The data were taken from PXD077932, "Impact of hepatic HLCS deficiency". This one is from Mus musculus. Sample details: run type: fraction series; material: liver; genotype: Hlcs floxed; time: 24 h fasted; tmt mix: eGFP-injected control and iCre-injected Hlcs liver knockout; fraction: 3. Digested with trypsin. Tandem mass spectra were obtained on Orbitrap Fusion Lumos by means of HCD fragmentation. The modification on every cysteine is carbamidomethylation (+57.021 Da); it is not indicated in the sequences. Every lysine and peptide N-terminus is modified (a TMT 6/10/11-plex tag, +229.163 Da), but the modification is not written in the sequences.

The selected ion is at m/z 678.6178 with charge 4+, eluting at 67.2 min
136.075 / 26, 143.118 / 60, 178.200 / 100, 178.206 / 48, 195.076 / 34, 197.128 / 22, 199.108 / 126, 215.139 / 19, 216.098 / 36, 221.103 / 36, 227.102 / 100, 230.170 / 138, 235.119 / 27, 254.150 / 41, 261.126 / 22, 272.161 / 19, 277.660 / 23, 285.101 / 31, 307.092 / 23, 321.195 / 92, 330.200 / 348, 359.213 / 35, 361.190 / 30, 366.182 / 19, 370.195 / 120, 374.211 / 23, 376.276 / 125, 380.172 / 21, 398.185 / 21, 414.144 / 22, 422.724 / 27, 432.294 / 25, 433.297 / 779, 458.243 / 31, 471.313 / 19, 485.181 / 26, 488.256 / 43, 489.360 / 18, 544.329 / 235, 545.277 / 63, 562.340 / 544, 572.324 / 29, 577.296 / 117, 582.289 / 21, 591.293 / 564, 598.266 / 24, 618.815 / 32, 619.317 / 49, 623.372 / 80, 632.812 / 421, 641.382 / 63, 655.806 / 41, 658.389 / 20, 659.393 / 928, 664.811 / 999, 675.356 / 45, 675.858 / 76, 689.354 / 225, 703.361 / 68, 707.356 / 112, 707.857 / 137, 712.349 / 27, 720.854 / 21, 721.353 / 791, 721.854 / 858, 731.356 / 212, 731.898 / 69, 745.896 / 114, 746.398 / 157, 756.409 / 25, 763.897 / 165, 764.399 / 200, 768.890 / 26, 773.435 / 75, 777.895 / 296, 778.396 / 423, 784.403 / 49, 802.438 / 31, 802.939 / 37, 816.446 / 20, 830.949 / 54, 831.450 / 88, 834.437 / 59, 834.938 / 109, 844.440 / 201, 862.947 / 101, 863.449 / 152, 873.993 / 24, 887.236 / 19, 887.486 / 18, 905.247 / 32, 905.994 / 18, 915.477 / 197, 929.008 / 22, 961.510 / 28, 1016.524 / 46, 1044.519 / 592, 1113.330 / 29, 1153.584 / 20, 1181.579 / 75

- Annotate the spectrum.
  y1 +K = 376.276, y2 +G = 433.297, y3 +E = 562.340, y4 +P = 659.393, y4++ = 330.200, y5 +N = 773.435, b1 +E = 359.213, b2 +E = 488.256, b3 +G = 545.277, b4 +W = 731.356, b5 +L = 844.440, b6 +A = 915.477, b7 +E = 1044.519, b8 +H = 1181.579, b8++ = 591.293, b9++ +M[+15.9949] = 664.811, b10++ +L = 721.353, b11++ +I = 777.895, b12++ +L = 834.437, b13++ +G = 862.947, y3-H2O = 544.329, y4-H2O = 641.382, y4-H2O++ = 321.195, y5-NH3 = 756.409, b8-H2O++ = 582.289, b9-H2O++ = 655.806, b10-H2O++ = 712.349, b11-H2O++ = 768.890, a4 = 703.361, a5 = 816.446, a6 = 887.486, a7 = 1016.524, a8 = 1153.584, internal IT-H2O = 197.128, internal PE-CO = 199.108, internal IT = 215.139, internal TN = 216.098, internal PE = 227.102, internal GIT-H2O = 254.150, internal M[+15.9949]L = 261.126, internal GIT = 272.161, internal HM[+15.9949] = 285.101, internal M[+15.9949]LI = 374.211, internal HM[+15.9949]L = 398.185, internal EHM[+15.9949] = 414.144, internal AEHM[+15.9949] = 485.181, intact tag = 230.170, b10++ 13C = 721.854, b11++ 13C = 778.396, b12++ 13C = 834.938, b13++ 13C = 863.449

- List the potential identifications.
    EEGWLAEHM[+15.9949]LILGITNPEGK, 99%

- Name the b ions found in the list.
  b1, b2, b3, b4, b5, b6, b7, b8, b9, b10, b11, b12 and b13.

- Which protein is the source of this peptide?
  Phosphoenolpyruvate carboxykinase, cytosolic [GTP] (Pck1, Q9Z2V4), residues 257 to 276.

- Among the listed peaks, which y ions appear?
  y1, y2, y3, y4 and y5.